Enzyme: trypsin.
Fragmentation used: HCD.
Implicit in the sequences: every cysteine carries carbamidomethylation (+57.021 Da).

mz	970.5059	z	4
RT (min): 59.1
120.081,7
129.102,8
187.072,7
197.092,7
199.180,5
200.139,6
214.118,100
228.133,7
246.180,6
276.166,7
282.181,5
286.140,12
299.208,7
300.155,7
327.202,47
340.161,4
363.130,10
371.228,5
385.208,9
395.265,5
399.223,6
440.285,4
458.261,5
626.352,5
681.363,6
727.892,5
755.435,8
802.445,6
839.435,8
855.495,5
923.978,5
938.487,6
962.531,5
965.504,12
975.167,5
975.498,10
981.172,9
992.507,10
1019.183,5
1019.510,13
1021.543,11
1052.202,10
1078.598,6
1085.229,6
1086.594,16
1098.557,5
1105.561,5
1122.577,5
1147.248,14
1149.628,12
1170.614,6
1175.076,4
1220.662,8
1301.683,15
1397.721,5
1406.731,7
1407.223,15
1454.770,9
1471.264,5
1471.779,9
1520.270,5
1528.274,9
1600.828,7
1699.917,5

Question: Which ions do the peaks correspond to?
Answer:
b2 214.118
b3 327.202
y26++ 13C 1407.223
y32+++ 1147.248
y28+++ 13C 1019.510
y8 965.504
y10 1149.628
int. GEV 286.140
y29+++ 1052.202
y18++ 992.507
int. GEVV 385.208
y13 1454.770
y28++ 1528.274
y1-H2O 129.102
y11 1220.662
int. IGE 300.155
int. GE 187.072
b2-NH3 197.092
y26++ 1406.731
immonium F 120.081
a3 299.208
int. NI 228.133
y21++ 1170.614
int. IGEV 399.223
int. NI-CO 200.139
y7 802.445
y9 1078.598
y2 246.180
y30+++ 1085.229
b6 626.352
y13++ 727.892
y4 458.261
y26-H2O++ 1397.721
y28+++ 1019.183
y17++ 923.978
b4 440.285

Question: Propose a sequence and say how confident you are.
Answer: VNIIGEVVDQGSTNLKIDHTGFSPHAAIYSTRPDVK, near certain

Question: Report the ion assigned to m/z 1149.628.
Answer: Assignment for m/z 1149.628: y10, i.e. the last 10 residues (AIYSTRPDVK), charge 1+.

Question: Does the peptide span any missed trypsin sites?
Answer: Yes: after K16 (1 in all).